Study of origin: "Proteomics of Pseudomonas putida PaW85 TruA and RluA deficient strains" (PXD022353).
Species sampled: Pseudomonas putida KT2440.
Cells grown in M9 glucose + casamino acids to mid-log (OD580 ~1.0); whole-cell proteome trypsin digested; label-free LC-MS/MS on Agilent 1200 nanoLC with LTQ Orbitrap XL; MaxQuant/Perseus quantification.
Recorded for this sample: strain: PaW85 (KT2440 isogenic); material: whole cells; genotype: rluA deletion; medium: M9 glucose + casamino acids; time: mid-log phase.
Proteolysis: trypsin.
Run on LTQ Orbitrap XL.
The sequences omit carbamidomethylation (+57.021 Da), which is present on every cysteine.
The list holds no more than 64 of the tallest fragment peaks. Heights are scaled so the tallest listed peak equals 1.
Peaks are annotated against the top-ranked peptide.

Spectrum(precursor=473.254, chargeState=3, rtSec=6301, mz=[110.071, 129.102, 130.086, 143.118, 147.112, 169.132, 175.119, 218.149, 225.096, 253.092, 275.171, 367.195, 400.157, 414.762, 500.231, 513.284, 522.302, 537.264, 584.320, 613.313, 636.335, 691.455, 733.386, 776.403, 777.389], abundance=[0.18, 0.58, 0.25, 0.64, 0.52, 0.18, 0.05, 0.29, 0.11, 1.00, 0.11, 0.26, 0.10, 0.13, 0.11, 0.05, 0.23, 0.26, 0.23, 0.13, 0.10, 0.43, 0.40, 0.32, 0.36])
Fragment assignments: y1 +K (147.112), y2 +A (218.149), y3 +G (275.171), y5 +FD (537.264), y6 +V (636.335), y7 +P (733.386), y7²⁺ (367.195), b5 (513.284), b6 +A (584.320), y1-H2O (129.102), y1-NH3 (130.086)
Best hit: KGVPMATPVFDGAK
How sure: secure, 99%
Modified residues: none
Theoretical neutral mass: 1416.7435 Da
Bonds covered: 8 of 13
From protein: DNA-directed RNA polymerase subunit beta (rpoB, Q88QP2)
Species: Pseudomonas putida
Observed mass: 1416.740 Da
Order not fixed by the main ion series: K1-M5, F10-D11